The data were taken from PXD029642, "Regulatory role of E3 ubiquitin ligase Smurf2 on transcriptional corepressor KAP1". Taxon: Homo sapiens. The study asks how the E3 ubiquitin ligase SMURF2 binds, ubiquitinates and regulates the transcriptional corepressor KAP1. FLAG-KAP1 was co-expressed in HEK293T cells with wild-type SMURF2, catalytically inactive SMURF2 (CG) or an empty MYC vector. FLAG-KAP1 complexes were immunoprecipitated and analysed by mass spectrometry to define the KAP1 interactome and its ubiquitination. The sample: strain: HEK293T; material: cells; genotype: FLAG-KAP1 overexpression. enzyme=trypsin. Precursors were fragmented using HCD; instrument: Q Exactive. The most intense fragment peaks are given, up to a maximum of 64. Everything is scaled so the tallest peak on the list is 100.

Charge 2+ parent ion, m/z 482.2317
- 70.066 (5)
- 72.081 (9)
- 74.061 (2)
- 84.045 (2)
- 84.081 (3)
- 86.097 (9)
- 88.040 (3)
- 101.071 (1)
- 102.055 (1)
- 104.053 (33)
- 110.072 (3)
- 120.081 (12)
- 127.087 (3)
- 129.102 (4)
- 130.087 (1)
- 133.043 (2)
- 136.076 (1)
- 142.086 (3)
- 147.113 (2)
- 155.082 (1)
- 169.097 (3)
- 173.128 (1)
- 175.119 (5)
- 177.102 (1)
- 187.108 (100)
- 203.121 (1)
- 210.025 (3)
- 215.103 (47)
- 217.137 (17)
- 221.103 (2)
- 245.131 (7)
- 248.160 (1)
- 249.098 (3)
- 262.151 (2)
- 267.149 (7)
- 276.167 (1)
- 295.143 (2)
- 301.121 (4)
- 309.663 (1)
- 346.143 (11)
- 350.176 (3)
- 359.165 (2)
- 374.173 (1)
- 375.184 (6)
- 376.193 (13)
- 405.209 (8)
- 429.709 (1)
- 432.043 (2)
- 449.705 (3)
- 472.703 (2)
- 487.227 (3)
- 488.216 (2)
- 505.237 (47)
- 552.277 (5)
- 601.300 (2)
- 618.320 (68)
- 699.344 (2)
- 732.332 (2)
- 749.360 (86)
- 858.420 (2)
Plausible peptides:
1. DVMLENSR | very high, 99%
Mods: none | Chemical formula: C38H66N12O15S | Calculated mass: 962.4491 Da | Error: -0.3 ppm | Intensity explained: 82% | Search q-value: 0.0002 | From protein: Zinc finger protein 114 (ZNF114, Q8NC26)
Peaks accounted for: 175.12 y(1) | 262.15 y(2) | 376.19 y(3) | 505.24 y(4) | 618.32 y(5) | 309.66 y(5)(2+) | 749.36 y(6) | 375.18 y(6)(2+) | 215.10 b(2) | 346.14 b(3) | 359.17 y(3)-NH3 | 487.23 y(4)-H2O | 601.30 y(5)-NH3 | 732.33 y(6)-NH3 | 88.04 a(1) | 187.11 a(2) | 217.14 int(ML-CO) | 245.13 int(ML) | 374.17 int(MLE) | 488.22 int(MLEN) | 72.08 imm. V | 84.05 imm. E-H2O | 86.10 imm. L/I | 102.06 imm. E | 104.05 imm. M